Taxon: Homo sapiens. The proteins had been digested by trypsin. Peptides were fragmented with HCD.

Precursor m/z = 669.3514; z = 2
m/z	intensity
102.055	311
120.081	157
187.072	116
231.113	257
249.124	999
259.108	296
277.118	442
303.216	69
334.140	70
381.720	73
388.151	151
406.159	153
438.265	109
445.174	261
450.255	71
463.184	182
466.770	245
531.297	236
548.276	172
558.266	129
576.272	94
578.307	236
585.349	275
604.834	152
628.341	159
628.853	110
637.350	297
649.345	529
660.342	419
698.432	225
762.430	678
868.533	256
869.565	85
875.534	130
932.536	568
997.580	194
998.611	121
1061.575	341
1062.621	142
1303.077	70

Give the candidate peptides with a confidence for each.
EFEGLLAQM[Oxidation]RK, probability 99%

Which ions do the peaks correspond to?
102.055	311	a1
120.081	157	imm F
187.072	116	int EG
231.113	257	n/a
249.124	999	a2
259.108	296	b2-H2O
277.118	442	b2
303.216	69	y2
334.140	70	int FEG
381.720	73	y6^2
388.151	151	b3-H2O
406.159	153	b3
438.265	109	y7^2
445.174	261	b4-H2O
450.255	71	y3
463.184	182	b4
466.770	245	y8^2
531.297	236	y9^2
548.276	172	a5
558.266	129	b5-H2O
576.272	94	b5
578.307	236	y4
585.349	275	y5-CH4SO
604.834	152	y10^2
628.341	159	n/a
628.853	110	n/a
637.350	297	prec-CH4SO^2
649.345	529	y5
660.342	419	prec-H2O^2
698.432	225	y6-CH4SO
762.430	678	y6
868.533	256	n/a
869.565	85	n/a
875.534	130	n/a
932.536	568	y8
997.580	194	y9-CH4SO
998.611	121	n/a
1061.575	341	y9
1062.621	142	n/a
1303.077	70	n/a

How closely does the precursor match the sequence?
Taking 669.3477 as the calculated m/z, the error equals +5.5 ppm.

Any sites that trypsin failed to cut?
Cleavage did not occur after R10; the total is 1.